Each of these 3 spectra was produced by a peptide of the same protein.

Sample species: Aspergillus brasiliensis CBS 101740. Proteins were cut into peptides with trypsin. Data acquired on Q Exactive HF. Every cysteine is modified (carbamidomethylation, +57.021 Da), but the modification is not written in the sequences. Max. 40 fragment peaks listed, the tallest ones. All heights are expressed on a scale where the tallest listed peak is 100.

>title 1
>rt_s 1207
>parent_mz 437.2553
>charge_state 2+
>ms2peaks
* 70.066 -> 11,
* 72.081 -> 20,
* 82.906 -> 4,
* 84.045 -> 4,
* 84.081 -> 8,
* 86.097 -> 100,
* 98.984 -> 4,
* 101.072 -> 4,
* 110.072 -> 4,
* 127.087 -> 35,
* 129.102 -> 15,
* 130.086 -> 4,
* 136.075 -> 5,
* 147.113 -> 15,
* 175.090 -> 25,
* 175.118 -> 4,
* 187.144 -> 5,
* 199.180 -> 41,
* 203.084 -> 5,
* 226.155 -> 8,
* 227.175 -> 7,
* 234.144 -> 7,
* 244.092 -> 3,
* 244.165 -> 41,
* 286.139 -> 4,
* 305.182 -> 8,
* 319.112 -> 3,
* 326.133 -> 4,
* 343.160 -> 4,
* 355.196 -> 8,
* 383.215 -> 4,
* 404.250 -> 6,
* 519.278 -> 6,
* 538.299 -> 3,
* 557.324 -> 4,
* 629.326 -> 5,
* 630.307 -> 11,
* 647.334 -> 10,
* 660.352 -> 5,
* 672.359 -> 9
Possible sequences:
1. LLQDVASK (confidence 99%)
Peaks accounted for:
72.081,imm V
84.045,imm Q-NH3
84.081,imm K-NH3
86.097,imm L/I
101.072,imm Q
129.102,y1-H2O
130.086,y1-NH3
147.113,y1
199.180,a2
227.175,b2
234.144,y2
244.092,int QD
286.139,int DVA
305.182,y3
343.160,int QDV
404.250,y4
519.278,y5
629.326,y6-H2O
630.307,y6-NH3
647.334,y6

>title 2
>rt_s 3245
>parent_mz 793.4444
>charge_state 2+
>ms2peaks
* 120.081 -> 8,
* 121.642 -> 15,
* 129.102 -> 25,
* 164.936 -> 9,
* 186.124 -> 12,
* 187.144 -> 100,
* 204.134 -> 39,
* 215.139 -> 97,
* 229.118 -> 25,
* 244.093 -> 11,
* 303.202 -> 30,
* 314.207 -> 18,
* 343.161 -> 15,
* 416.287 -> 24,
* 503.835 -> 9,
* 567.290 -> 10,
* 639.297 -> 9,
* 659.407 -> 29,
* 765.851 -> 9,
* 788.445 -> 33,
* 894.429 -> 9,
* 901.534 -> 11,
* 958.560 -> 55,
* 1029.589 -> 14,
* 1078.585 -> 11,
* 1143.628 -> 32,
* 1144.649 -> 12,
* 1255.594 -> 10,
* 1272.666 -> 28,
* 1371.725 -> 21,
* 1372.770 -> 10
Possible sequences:
1. TIVENAGLEGSVIVGK (confidence 99%)
Peaks accounted for:
129.102,y1-H2O
186.124,y2-H2O
187.144,a2
204.134,y2
215.139,b2
229.118,int VE
244.093,int EN
303.202,y3
314.207,b3
343.161,int VEN
416.287,y4
659.407,y7
788.445,y8
901.534,y9
958.560,y10
1029.589,y11
1143.628,y12
1272.666,y13
1371.725,y14

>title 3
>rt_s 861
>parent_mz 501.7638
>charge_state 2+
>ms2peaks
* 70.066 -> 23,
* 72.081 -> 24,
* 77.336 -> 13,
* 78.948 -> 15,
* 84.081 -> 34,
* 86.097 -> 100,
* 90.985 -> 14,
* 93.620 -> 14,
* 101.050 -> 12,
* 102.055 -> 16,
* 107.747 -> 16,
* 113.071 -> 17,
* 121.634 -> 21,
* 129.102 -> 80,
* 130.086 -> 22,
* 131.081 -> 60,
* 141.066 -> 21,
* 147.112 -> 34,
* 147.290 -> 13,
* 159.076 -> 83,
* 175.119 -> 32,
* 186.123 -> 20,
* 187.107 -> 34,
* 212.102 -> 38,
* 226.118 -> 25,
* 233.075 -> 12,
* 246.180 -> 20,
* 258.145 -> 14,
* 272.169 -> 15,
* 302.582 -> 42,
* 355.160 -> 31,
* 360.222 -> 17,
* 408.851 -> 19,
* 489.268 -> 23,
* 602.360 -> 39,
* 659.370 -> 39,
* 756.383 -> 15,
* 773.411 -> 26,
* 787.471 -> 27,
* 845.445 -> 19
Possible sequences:
1. ASANGLENVK (confidence 99%)
Peaks accounted for:
72.081,imm V
84.081,imm K-NH3
86.097,imm L/I
102.055,imm E
129.102,y1-H2O
130.086,y1-NH3
131.081,a2
141.066,b2-H2O
147.112,y1
159.076,b2
212.102,b3-H2O
246.180,y2
360.222,y3
489.268,y4
659.370,y6
756.383,y7-NH3
773.411,y7

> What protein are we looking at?
Heat shock protein 60 (ASPBRDRAFT_47855, A0A1L9U6L5).

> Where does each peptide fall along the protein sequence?
LLQDVASK (105-112), ASANGLENVK (455-464), TIVENAGLEGSVIVGK (487-502).

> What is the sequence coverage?
The peptides cover 34 of the 587 residues, i.e. 6%.